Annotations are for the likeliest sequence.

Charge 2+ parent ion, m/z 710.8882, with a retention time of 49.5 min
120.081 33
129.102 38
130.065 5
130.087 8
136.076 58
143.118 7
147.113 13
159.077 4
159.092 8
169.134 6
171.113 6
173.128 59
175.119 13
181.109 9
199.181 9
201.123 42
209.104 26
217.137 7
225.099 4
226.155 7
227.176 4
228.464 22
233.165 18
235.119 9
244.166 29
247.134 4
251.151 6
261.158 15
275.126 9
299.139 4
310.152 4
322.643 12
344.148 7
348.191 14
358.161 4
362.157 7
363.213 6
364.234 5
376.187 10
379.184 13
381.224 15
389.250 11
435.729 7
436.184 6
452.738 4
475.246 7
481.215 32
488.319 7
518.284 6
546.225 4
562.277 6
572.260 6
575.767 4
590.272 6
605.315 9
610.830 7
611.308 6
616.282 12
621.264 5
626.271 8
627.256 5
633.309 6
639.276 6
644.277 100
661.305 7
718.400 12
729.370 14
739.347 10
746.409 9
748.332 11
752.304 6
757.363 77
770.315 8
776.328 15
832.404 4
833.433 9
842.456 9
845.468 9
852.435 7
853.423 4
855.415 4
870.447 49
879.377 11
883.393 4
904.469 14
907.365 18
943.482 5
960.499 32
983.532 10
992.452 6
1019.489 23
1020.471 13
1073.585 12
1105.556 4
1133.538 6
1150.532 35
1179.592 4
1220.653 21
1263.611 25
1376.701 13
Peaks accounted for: 147.11 = y1 +K, 261.16 = y2 +N, 389.25 = y3 +K, 488.32 = y4 +V, 746.41 = y6 +EE, 845.47 = y7 +V, 960.50 = y8 +D, 1073.59 = y9 +I, 1220.65 = y10 +F, 610.83 = y10++, 201.12 = b2 +TV, 348.19 = b3 +F, 129.10 = y1-H2O, 130.09 = y1-NH3, 729.37 = y6-NH3, 943.48 = y8-NH3, 173.13 = a2, 344.15 = int. DVE, 358.16 = int. VEE, 376.19 = int. FID, 120.08 = imm(F)
Possible sequences:
  TVFIDVEEVKNK (99%)
Mods: none
Molecular formula: C64H105N15O21
Precursor error: +0.6 ppm
Bond coverage: 9 of 11
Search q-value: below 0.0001
Protein: MORC family CW-type zinc finger protein 4 (MORC4, Q8TE76)
Residues: 70-81
Protein's organism: Homo sapiens
Looks chimeric with: HATGNYIIIMDADLSHHPK (3+), giving 209.10 = b2, 244.17 = y2, 310.15 = b3, 381.22 = y3, 481.22 = b5, 518.28 = y4, 605.32 = y5, 644.28 = b6, 718.40 = y6, 757.36 = b7, 870.45 = b8, 904.47 = y8, 983.53 = b9, 1019.49 = y9, 1150.53 = y10, 1263.61 = y11, 1376.70 = y12

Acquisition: Species of origin: Homo sapiens. The sample: strain: HEK-293T; material: nuclear extract; extract: mNeonGreen-Trap immunoprecipitation. The protein sample was treated with trypsin for digestion. For these measurements the instrument was Orbitrap Exploris 480 and fragmentation was done by HCD.